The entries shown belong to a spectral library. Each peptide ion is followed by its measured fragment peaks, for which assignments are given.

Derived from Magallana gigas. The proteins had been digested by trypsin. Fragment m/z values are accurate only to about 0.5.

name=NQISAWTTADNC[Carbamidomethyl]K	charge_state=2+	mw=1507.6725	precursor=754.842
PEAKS
226.1 9 b2-NH3
243.1 19 b2
356.3 36 b3
421.3 15 y3
443.0 9
496.2 20 b5-H2O
497.3 13
529.3 23
536.2 34 y4
537.3 10 y4 13C
590.4 13
606.3 13
607.2 32 y5
608.3 10 y5 13C
634.5 17
666.4 11
677.4 9
682.1 10
683.4 18 b6-NH3
700.4 26 b6
701.4 16
702.4 10
708.3 45 y6
709.3 13 y6 13C
710.6 11
719.3 8
720.4 19
728.1 8
729.0 22
732.5 10
733.6 10
737.2 58
738.1 53
743.4 14
746.1 100 parent-H2O 2+
747.0 30
784.4 11 b7-NH3
790.5 8
801.4 15 b7
802.5 9 b7 13C
808.5 13
809.4 76 y7
810.4 34 y7 13C
891.5 9
893.4 9
902.5 9 b8
942.0 11
955.5 12 b9-H2O
973.5 9 b9
995.4 79 y8
996.4 39 y8 13C
997.5 12
1015.6 10
1038.6 9
1066.4 28 y9
1067.5 18 y9 13C
1088.5 13 b10
1089.5 9 b10 13C
1153.5 94 y10
1154.5 52 y10 13C
1155.5 17
1266.6 51 y11
1267.6 33 y11 13C
1268.6 16
$$$$
Confidence: confident, 99%